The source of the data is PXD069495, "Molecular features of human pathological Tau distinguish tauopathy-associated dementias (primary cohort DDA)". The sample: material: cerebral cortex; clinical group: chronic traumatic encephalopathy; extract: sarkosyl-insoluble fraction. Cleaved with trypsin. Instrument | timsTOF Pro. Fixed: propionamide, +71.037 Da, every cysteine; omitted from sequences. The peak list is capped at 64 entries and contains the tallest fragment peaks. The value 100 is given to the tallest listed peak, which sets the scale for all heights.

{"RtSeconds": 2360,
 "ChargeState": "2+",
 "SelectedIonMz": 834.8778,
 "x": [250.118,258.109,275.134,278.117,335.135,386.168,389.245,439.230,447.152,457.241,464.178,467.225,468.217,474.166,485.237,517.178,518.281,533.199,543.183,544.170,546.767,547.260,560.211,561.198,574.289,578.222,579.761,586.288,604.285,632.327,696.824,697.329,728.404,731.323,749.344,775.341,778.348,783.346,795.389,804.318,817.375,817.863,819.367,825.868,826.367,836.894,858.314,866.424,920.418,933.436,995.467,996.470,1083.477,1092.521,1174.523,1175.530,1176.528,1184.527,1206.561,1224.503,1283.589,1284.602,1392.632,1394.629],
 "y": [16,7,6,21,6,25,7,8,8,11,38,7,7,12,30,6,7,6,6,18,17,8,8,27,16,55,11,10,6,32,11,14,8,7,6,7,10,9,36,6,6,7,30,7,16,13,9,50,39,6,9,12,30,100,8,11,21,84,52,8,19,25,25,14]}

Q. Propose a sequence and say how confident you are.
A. AGEQVTYTCATYYK
Est. probability: 99%

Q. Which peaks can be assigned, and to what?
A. 258.109 -> b3 | 386.168 -> b4 | 457.241 -> a5 | 467.225 -> b5-18 | 468.217 -> b5-17 | 485.237 -> b5 | 574.289 -> y4 | 586.288 -> b6 | 697.329 -> y11-18^2 | 731.323 -> b7-18 | 749.344 -> b7 | 819.367 -> y6 | 825.868 -> parent-18^2 | 826.367 -> parent-17^2 | 920.418 -> y7 | 1083.477 -> y8 | 1184.527 -> y9 | 1283.589 -> y10 | 1284.602 -> y10+i | 1394.629 -> y11-17
Another precursor seems to contribute: NYGENPEAYNEELK [z=2] - 335.135 -> b3 | 464.178 -> b4 | 518.281 -> y4 | 578.222 -> b5 | 632.327 -> y5 | 795.389 -> y6 | 804.318 -> b7 | 866.424 -> y7 | 995.467 -> y8 | 1092.521 -> y9 | 1206.561 -> y10 | 1392.632 -> y12